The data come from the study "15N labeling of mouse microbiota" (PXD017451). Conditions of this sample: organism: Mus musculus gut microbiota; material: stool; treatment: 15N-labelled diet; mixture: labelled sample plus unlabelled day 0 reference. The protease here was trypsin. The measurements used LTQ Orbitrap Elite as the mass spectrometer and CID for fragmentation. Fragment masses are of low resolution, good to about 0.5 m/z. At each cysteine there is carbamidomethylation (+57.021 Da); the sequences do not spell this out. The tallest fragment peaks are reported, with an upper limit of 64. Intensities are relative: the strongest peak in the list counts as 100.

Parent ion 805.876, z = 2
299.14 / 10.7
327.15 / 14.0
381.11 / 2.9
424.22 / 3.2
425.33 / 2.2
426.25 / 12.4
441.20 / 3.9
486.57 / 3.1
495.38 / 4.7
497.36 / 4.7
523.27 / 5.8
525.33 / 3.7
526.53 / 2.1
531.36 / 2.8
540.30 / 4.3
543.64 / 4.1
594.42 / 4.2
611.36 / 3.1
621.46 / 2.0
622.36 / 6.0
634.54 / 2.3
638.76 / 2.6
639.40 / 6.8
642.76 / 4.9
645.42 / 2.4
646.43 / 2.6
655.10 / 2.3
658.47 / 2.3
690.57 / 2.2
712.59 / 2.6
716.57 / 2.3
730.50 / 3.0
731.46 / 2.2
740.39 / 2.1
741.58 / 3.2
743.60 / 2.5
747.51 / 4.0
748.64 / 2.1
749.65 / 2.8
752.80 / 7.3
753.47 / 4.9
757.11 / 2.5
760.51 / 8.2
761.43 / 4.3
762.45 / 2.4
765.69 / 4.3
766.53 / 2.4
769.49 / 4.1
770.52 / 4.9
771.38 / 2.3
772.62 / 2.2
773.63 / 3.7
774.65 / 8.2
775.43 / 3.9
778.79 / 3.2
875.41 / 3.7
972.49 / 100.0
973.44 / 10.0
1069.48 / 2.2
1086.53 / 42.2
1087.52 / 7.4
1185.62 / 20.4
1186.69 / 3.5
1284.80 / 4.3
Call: YYVVNPDNDENLR (0.99)
Mods: none | Chemical formula: C70H103N19O25 | Matched intensity: 66% | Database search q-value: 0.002 | Peptide ends: one end was not made by the enzyme | Order taken from the database: E10-R13
Peak assignments:
531.36 y4
646.43 y5
760.51 y6
875.41 y7
972.49 y8
1086.53 y9
1185.62 y10
1284.80 y11
327.15 b2
426.25 b3
525.33 b4
639.40 b5
1069.48 y9-NH3
621.46 b5-H2O
622.36 b5-NH3
299.14 a2
497.36 a4
611.36 a5
761.43 y6 13C
973.44 y8 13C
1087.52 y9 13C
1186.69 y10 13C